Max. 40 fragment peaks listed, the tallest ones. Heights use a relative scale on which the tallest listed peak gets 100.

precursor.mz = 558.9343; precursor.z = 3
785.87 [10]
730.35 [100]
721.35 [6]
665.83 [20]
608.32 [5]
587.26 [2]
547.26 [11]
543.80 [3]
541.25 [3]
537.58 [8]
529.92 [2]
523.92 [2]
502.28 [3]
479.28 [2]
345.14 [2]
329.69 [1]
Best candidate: SQEDEEWLRPVMR, probability 99%
Modifications: none
Theoretical neutral mass: 1673.7832 Da
Precursor mass error: -1.2 ppm
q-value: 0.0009
Protein match: SWI/SNF complex subunit SMARCC1 (Smarcc1, P97496)
Location: 211-223
Species: Mus musculus
Measured neutral mass: 1673.781 Da
Order not fixed by the main ion series: W7-L8, P10-R13
Annotated peaks:
785.87 [10] [y(12)-NH3++]
730.35 [100] [y(11)++]
721.35 [6] [y(11)-H2O++]
665.83 [20] [y(10)++]
608.32 [5] [y(9)++]
587.26 [2] [b(9)++]
547.26 [11] [?]
543.80 [3] [y(8)++]
541.25 [3] [?]
537.58 [8] [?]
529.92 [2] [y(12)+++]
523.92 [2] [?]
502.28 [3] [y(4)+]
479.28 [2] [y(7)++]
345.14 [2] [b(3)+]
329.69 [1] [y(5)++]

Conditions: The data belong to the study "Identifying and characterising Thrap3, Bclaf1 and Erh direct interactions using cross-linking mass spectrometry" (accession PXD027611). The analysed material came from Mus musculus. Sample details: strain: mouse embryonic stem cells; material: nuclear extract; treatment: DSSO cross-linking; extract: anti-ARID1A immunoprecipitation, high-pH reversed-phase fractionated. Proteins were cut into peptides with trypsin. Peptides were fragmented with CID and the spectra were recorded on Orbitrap Fusion Lumos.